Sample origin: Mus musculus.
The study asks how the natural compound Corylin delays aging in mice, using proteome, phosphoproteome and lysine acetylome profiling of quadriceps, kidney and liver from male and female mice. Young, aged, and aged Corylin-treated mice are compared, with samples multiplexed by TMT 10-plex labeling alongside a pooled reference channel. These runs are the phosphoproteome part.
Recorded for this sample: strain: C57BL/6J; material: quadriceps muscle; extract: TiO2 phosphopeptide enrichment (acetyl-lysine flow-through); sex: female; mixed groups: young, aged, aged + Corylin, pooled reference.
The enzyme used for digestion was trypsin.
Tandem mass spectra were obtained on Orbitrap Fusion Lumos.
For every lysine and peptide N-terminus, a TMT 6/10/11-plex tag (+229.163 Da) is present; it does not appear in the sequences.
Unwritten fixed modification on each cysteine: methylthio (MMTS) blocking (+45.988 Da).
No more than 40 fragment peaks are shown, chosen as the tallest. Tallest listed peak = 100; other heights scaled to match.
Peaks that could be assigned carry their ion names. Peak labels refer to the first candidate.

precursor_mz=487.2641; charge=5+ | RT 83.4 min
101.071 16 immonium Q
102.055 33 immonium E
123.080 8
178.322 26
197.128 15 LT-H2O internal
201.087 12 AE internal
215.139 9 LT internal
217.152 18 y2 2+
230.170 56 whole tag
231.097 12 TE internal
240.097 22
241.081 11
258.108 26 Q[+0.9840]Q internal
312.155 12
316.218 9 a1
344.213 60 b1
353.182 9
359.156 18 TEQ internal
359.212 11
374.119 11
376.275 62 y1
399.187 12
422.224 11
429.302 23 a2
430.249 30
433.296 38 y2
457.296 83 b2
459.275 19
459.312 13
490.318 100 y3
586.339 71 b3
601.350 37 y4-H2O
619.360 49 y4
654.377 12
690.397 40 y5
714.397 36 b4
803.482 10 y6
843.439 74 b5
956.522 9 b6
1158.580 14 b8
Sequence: NLQ[+0.9840]QEISDLTEQIAEGGK 98%
Calculated mass: 2431.2848 Da; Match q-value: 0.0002